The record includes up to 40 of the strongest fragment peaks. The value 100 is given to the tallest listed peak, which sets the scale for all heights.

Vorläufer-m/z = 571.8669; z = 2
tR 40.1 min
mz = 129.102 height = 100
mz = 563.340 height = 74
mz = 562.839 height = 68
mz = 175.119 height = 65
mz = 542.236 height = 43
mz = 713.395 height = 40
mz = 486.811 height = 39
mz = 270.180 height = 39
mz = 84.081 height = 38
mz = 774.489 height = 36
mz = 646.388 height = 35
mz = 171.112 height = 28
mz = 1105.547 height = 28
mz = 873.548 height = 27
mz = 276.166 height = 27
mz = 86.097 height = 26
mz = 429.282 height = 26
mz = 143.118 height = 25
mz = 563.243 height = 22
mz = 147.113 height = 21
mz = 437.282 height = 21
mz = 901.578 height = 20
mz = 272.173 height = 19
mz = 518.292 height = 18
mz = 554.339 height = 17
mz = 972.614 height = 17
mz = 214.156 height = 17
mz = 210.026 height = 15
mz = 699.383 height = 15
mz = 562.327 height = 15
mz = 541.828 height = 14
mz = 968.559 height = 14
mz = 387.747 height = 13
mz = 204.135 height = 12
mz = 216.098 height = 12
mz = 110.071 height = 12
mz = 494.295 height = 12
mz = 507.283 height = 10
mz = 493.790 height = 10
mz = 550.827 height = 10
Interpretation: AVVVKKIETR (0.99)
Mass error: +0.8 ppm
Intensity explained: 41%
Cleavages seen: 7 of 9
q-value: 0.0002
Precursor neutral mass: 1141.719 Da
Assignments: imm. K-NH3 at 84.081, imm. L/I at 86.097, a(2) at 143.118, b(2) at 171.112, y(1) at 175.119, b(3) at 270.180, y(2) at 276.166, y(6)(2+) at 387.747, y(7)(2+) at 437.282, y(8)(2+) at 486.811, y(4) at 518.292, y(5) at 646.388, y(6) at 774.489, y(7) at 873.548, y(8) at 972.614

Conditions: Organisms in this study: Homo sapiens and Mus musculus. Proteins were digested with trypsin. The data come from Q Exactive.